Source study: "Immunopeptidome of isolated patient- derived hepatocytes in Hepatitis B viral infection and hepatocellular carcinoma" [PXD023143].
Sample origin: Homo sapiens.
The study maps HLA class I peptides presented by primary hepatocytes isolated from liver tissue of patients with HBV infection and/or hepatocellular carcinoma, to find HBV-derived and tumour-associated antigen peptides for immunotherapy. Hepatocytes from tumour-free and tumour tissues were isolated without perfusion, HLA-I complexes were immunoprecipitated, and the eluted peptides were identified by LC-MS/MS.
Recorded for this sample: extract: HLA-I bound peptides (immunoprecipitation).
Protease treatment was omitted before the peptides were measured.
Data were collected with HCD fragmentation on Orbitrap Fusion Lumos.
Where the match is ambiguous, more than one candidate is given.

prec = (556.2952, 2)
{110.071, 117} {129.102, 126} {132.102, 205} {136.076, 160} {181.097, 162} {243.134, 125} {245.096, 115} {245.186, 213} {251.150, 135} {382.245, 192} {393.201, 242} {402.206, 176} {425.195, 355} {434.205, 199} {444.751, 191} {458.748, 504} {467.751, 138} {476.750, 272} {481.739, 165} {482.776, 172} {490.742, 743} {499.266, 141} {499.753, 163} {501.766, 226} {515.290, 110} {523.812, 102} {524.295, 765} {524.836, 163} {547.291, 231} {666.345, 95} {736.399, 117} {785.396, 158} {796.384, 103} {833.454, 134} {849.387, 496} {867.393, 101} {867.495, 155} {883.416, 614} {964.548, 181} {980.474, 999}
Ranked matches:
#1 M[Oxidation]PDELKHII, probability 0.99
Modifications: oxidation on M1
Elemental formula: C49H82N12O15S
Theoretical neutral mass: 1110.5743 Da
Intensity explained: 49%
Bonds covered: 5 of 8
Source protein: Sorting nexin-13 (SNX13, Q9Y5W8)
Location: 885-893
Species: Homo sapiens
Precursor neutral mass: 1110.576 Da
Fragment matches:
{110.071, 117}(imm H) {129.102, 126}(?) {132.102, 205}(y1) {136.076, 160}(?) {181.097, 162}(b2-CH4SO) {243.134, 125}(int(EL)) {245.096, 115}(b2) {245.186, 213}(y2) {251.150, 135}(int(HI)) {382.245, 192}(y3) {393.201, 242}(?) {402.206, 176}(?) {425.195, 355}(b7-H2O^2) {434.205, 199}(b7^2) {444.751, 191}(?) {458.748, 504}(?) {467.751, 138}(?) {476.750, 272}(?) {481.739, 165}(b8-H2O^2) {482.776, 172}(y8^2) {490.742, 743}(b8^2) {499.266, 141}(?) {499.753, 163}(?) {501.766, 226}(?) {515.290, 110}(?) {523.812, 102}(?) {524.295, 765}(p-CH4SO^2) {524.836, 163}(?) {547.291, 231}(p-H2O^2) {666.345, 95}(b6-CH4SO) {736.399, 117}(?) {785.396, 158}(?) {796.384, 103}(?) {833.454, 134}(?) {849.387, 496}(b7-H2O) {867.393, 101}(?) {867.495, 155}(y7) {883.416, 614}(?) {964.548, 181}(y8) {980.474, 999}(?)